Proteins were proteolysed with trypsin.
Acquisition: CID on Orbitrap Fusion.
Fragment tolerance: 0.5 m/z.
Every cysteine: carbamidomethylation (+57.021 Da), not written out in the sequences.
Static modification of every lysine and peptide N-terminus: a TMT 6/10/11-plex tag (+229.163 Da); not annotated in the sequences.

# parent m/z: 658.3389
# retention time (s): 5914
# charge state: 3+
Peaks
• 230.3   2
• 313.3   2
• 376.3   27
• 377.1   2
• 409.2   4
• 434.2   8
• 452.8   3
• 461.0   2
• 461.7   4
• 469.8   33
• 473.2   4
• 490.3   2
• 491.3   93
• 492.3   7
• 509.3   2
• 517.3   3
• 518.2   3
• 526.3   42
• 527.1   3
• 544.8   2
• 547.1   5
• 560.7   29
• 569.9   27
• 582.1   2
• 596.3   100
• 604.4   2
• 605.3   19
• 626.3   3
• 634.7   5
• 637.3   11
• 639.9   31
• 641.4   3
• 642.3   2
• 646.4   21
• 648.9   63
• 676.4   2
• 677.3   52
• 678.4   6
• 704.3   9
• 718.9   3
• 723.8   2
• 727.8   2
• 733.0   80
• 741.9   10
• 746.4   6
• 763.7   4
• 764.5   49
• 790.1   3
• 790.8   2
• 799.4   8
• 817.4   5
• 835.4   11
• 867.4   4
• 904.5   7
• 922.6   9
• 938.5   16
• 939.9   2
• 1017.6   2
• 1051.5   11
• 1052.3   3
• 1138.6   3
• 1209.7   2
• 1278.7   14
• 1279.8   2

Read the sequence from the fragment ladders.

With a charge of 3+, the precursor at m/z 658.3389 amounts to 1971.995 Da as a neutral molecule.

y-ion series, C-terminus onward, starting at 19.018 (water plus a proton):
y1 376.3: +357.3 = K(+229.16)
y2 491.3: +115.0 = D
y3 677.3: +186.0 = W
y4 764.5: +87.2 = S
y5 835.4: +70.9 = A
y6 922.6: +87.2 = S
Mass difference, last y ion to MH+: 1050.4 = a gap, left open

The b-ion series, read from the N-terminus, with a start of 1.007 (one proton):
b(n) 704.3: +703.3 = a gap, left open
b(n) 867.4: +163.1 = Y
b(n) 938.5: +71.1 = A
b(n) 1051.5: +113.0 = L/I
b(n) 1138.6: +87.1 = S
b(n) 1209.7: +71.1 = A

Sequence with mass gaps: [703.3]YALSASWDK. Any L could be I.

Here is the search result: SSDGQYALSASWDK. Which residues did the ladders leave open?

703.3: [TMT6plex]-SSDGQ, 703.334 by calculation
Calculated mass 1971.994 Da; observed 1971.995 Da.

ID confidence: 99%
Ions assigned: 376.3: y1, 377.1: y1 13C, 434.2: b6++, 469.8: b7++, 473.2: y2-H2O, 491.3: y2, 492.3: y2 13C, 509.3: y7-H2O++, 517.3: b8-H2O++, 526.3: b8++, 560.7: b9-H2O++, 569.9: b9++, 596.3: b10-H2O++, 605.3: b10++, 626.3: y9-H2O++, 639.9: b11-H2O++, 648.9: b11++, 677.3: y3, 678.4: y3 13C, 704.3: b5, 718.9: y11-H2O++, 727.8: y11++, 733.0: b12-H2O++, 741.9: b12++, 746.4: y4-H2O, 764.5: y4, 799.4: b13++, 817.4: y5-H2O, 835.4: y5, 867.4: b6, 904.5: y6-H2O, 922.6: y6, 938.5: b7, 1017.6: y7-H2O, 1051.5: b8, 1052.3: b8 13C, 1138.6: b9, 1209.7: b10, 1278.7: b11-H2O, 1279.8: b11-H2O 13C